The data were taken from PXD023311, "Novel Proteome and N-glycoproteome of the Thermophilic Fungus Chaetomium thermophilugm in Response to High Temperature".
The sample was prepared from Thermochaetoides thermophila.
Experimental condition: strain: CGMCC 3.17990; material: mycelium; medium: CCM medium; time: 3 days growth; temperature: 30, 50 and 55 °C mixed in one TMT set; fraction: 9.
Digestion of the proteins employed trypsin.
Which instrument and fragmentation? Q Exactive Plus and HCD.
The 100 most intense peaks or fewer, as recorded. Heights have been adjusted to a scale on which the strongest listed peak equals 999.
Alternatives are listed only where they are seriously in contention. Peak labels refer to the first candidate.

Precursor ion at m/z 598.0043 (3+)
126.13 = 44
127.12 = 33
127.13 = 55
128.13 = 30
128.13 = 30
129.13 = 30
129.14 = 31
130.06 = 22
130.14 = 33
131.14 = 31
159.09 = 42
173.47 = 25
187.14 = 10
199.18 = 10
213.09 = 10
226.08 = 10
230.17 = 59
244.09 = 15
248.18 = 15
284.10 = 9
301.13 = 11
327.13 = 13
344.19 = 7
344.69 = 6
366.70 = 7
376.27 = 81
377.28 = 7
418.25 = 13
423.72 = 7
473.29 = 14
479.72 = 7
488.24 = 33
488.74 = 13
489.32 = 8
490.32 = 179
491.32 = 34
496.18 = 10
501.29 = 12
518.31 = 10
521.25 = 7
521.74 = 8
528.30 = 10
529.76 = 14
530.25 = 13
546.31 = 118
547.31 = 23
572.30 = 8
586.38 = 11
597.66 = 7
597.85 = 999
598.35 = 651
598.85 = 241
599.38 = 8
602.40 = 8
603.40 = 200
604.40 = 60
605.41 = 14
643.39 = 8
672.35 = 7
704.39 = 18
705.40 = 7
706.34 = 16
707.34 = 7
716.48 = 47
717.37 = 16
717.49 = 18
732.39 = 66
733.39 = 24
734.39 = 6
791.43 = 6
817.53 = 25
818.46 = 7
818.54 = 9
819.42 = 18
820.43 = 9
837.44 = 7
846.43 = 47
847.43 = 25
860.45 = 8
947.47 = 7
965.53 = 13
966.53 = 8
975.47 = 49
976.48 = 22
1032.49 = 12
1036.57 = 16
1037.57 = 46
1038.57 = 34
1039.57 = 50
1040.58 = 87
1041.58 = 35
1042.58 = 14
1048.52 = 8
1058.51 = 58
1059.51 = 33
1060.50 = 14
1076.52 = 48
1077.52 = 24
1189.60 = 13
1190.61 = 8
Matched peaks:
| m/z | ion |
|---|---|
| 126.13 | tag reporter |
| 127.12 | tag reporter |
| 127.13 | tag reporter |
| 128.13 | tag reporter |
| 128.13 | tag reporter |
| 129.13 | tag reporter |
| 129.14 | tag reporter |
| 130.14 | tag reporter |
| 131.14 | tag reporter |
| 159.09 | imm W |
| 226.08 | int NE-H2O |
| 230.17 | whole tag |
| 244.09 | int NE |
| 301.13 | int WN |
| 376.27 | y1 |
| 377.28 | y1 isotope |
| 418.25 | b2 |
| 473.29 | y2-NH3 |
| 490.32 | y2 |
| 491.32 | y2 isotope |
| 518.31 | a3 |
| 528.30 | b3-H2O |
| 546.31 | b3 |
| 547.31 | b3 isotope |
| 586.38 | y3-NH3 |
| 603.40 | y3 |
| 604.40 | y3 isotope |
| 605.41 | y3 2nd isotope |
| 704.39 | a4 |
| 705.40 | a4 isotope |
| 716.48 | y4 |
| 717.49 | y4 isotope |
| 732.39 | b4 |
| 733.39 | b4 isotope |
| 734.39 | b4 2nd isotope |
| 817.53 | y5 |
| 818.54 | y5 isotope |
| 846.43 | b5 |
| 847.43 | b5 isotope |
| 947.47 | a6 |
| 975.47 | b6 |
| 976.48 | b6 isotope |
| 1048.52 | a7 |
| 1058.51 | b7-H2O |
| 1059.51 | b7-H2O isotope |
| 1060.50 | b7-H2O 2nd isotope |
| 1076.52 | b7 |
| 1077.52 | b7 isotope |
| 1189.60 | b8 |
| 1190.61 | b8 isotope |
Putative peptide: (+229.16)-TSQWNETIINK(+229.16) - near certain, 99%
Calculated mass: 1790.9932 Da | Matched intensity: 41% | Backbone bonds with an ion: 9 of 10 | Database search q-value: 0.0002 | Observed mass: 1790.991 Da | Order taken from the database: T1-S2